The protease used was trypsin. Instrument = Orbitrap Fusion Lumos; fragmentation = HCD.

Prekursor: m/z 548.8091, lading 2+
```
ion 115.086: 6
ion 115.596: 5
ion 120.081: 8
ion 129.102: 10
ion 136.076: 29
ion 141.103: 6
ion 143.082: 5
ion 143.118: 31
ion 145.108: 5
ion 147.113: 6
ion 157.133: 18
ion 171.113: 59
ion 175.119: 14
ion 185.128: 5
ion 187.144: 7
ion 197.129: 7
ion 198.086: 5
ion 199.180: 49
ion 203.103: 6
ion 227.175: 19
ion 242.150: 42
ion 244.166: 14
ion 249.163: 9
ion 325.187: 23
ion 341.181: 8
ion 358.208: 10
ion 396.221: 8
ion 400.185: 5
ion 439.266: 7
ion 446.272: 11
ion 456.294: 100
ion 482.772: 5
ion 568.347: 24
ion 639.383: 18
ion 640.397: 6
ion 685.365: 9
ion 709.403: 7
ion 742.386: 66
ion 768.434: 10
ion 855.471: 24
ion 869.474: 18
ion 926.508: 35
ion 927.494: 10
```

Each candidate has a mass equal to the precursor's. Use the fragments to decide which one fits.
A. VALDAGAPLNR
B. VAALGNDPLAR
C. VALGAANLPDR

B fits best.

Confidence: 99%
Fragment assignments:
y4: 456.29
y7: 742.39
b2: 171.11
b3: 242.15
y9: 926.51
a2: 143.12
y8: 855.47
internal AL-CO: 157.13
y1: 175.12
y6: 685.37
y4-NH3: 439.27
internal AA-CO: 115.09
internal AL: 185.13
internal AA: 143.08
internal LGND: 400.19